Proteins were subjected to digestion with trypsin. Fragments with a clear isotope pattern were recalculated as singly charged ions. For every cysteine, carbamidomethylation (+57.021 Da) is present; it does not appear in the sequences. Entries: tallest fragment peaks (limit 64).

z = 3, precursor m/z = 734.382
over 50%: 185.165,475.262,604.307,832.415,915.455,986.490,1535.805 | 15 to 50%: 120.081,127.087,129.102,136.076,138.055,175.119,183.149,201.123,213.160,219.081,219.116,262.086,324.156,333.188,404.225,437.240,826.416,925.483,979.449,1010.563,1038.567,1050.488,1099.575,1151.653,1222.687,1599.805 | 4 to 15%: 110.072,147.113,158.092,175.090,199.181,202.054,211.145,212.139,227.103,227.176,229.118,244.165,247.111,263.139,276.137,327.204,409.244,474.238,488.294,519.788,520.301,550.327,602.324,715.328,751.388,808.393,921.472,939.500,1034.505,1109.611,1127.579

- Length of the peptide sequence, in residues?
  The peptide is 20 residues long.

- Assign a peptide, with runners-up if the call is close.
  VLNM[+15.9949]KPPEILAM[+15.9949]VEEAAGTR
Posterior probability: 0.99

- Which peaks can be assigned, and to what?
    175.119 y1
  333.188 y3
  404.225 y4
  475.262 y5
  604.307 y6
  832.415 y8
  979.449 y9
  1050.488 y10
  1599.805 y15
  213.160 b2
  327.204 b3
  474.238 b4
  925.483 b8
  1038.567 b9
  519.788 b9²⁺
  1151.653 b10
  1222.687 b11
  158.092 y1-NH3
  915.455 y9-CH4SO
  986.490 y10-CH4SO
  1099.575 y11-CH4SO
  1535.805 y15-CH4SO
  185.165 a2
  199.181 int. IL-CO
  201.123 int. VE-CO
  219.081 int. AM[+15.9949]
  219.116 int. M[+15.9949]V-CO
  227.103 int. PE
  227.176 int. IL
  229.118 int. VE
  247.111 int. M[+15.9949]V
  262.086 int. NM[+15.9949]
  276.137 int. M[+15.9949]K
  324.156 int. PPE
  437.240 int. PPEI
  550.327 int. PPEIL

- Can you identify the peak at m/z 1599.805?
  That peak, m/z 1599.805, is y15: the last 15 residues (PPEILAMVEEAAGTR), charge 1+.

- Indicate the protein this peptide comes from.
  Structural maintenance of chromosomes protein (LOC118275639, A0A9R0DDT6, Spodoptera frugiperda), residues 153 to 172.

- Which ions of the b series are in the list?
  b2, b3, b4, b8, b9, b10 and b11.